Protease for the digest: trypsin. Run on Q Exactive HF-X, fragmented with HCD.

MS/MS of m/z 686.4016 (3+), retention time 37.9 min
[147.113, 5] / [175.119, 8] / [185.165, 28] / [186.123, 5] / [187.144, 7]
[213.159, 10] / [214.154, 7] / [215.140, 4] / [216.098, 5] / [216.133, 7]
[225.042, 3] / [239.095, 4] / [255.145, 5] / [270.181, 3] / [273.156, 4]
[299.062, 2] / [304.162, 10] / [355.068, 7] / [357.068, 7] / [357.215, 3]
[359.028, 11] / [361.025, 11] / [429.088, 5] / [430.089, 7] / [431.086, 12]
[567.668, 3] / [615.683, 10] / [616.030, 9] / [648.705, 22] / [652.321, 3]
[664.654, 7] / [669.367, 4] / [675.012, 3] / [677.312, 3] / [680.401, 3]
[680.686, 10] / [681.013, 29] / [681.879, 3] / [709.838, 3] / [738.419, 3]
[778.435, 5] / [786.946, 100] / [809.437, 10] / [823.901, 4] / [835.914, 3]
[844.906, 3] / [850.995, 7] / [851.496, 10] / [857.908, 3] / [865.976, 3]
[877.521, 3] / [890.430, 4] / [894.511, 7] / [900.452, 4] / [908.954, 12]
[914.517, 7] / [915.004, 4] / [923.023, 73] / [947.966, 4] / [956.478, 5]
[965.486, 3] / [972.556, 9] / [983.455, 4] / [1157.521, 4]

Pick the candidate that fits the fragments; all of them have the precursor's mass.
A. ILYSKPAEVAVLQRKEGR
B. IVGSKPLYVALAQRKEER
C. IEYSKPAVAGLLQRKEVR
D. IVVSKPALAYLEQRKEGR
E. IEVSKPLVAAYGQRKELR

IVGSKPLYVALAQRKEER, labeled B. Compare the matched b and y ions: 2 for A, 13 for B, 2 for C, 5 for D and 2 for E.

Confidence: high
Ions assigned: 175.119 y1 +R; 304.162 y2 +E; 681.879 y11^2; 738.419 y12^2 +L; 786.946 y13^2 +P; 850.995 y14^2 +K; 894.511 y15^2 +S; 923.023 y16^2 +G; 615.683 y16^3; 972.556 y17^2 +V; 648.705 y17^3; 213.159 b2 +IV; 270.181 b3 +G; 357.215 b4 +S; 877.521 b16^2; 778.435 y13-NH3^2; 914.517 y16-NH3^2; 185.165 a2; 680.401 p-H2O^3; 216.133 internal SK; 255.145 internal GSK-H2O; 273.156 internal GSK; 851.496 y14^2 isotope